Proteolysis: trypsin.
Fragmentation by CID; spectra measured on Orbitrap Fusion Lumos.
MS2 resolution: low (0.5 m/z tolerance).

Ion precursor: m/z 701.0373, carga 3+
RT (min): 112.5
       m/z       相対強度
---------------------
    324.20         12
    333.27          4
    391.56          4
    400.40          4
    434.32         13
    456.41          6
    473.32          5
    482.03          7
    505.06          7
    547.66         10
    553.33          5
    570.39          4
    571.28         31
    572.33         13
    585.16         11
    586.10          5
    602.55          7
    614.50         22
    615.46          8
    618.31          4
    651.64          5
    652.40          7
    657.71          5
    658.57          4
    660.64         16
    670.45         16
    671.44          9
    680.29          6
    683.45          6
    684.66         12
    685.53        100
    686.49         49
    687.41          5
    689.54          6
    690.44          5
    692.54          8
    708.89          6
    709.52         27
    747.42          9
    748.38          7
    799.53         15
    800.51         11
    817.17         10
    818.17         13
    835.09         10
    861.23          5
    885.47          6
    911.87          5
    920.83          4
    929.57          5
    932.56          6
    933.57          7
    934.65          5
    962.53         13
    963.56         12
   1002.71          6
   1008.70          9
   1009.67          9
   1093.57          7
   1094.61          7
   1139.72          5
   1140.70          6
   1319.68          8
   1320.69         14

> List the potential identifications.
{"[TMT6plex]-LISAAPPEMYEVHTASR": 0.99}

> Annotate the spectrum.
333.27: y3, 434.32: y4, 571.28: y5, 670.45: y6, 799.53: y7, 400.40: y7(2+), 962.53: y8, 482.03: y8(2+), 1093.57: y9, 547.66: y9(2+), 1319.68: y11, 660.64: y11(2+), 708.89: y12(2+), 456.41: b2, 614.50: b4, 685.53: b5, 1008.70: b8, 505.06: b8(2+), 1139.72: b9, 570.39: b9(2+), 553.33: y5-H2O, 572.33: y5+i, 615.46: b4+i, 671.44: y6+i, 686.49: b5+i

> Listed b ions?
b2, b4, b5, b8 and b9.

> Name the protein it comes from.
Rho guanine nucleotide exchange factor 2 (ARHGEF2, Q92974), residues 540 to 556.

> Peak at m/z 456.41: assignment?
m/z 456.41 represents b2, namely the first 2 residues (LI), charge 1+.